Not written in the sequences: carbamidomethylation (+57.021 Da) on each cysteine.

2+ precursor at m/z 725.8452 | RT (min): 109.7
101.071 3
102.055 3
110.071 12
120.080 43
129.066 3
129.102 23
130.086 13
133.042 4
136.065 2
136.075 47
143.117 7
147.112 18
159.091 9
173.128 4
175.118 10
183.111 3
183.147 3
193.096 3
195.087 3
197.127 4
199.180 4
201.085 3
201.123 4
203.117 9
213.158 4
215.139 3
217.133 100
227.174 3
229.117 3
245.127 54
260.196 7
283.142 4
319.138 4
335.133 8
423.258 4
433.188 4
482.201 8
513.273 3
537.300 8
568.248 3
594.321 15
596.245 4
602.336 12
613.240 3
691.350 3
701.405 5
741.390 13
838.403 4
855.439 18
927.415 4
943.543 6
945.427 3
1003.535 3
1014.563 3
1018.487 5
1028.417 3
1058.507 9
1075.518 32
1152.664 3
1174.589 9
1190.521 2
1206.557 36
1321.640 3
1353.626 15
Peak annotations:
- 147.112: y1 +K
- 260.196: y2 +L
- 423.258: y3 +Y
- 537.300: y4 +N
- 594.321: y5 +G
- 741.390: y6 +F
- 855.439: y7 +N
- 1018.487: y8 +Y
- 1075.518: y9 +G
- 1206.557: y10 +M
- 1353.626: y11 +F
- 245.127: b2 +PF
- 433.188: b4 +MG
- 596.245: b5 +Y
- 1028.417: b9
- 129.102: y1-H2O
- 130.086: y1-NH3
- 838.403: y7-NH3
- 217.133: a2
- 319.138: NFG internal
- 335.133: GYN internal
- 482.201: GYNF internal
- 120.080: immonium F
- 136.075: immonium Y
Peptide candidates:
1. PFMGYNFGNYLK 99%
Modifications: none; Chemical formula: C70H95N15O17S; Calculated monoisotopic mass: 1449.6751 Da; Protein: phosphoenolpyruvate carboxykinase (GTP) (MEDL_62370, A0A8S3UYT5); Protein's organism: Mytilus edulis; Residues the ladder does not order: none

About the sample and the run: The material is from Mytilus edulis. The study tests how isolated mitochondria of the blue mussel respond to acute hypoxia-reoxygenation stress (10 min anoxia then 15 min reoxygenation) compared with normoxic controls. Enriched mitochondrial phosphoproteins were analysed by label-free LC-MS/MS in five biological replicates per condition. Sample details: material: digestive gland mitochondria; extract: phosphoprotein enrichment; treatment: hypoxia-reoxygenation (10 min anoxia, 15 min reoxygenation). Digestion enzyme: trypsin. MS instrument: Q Exactive.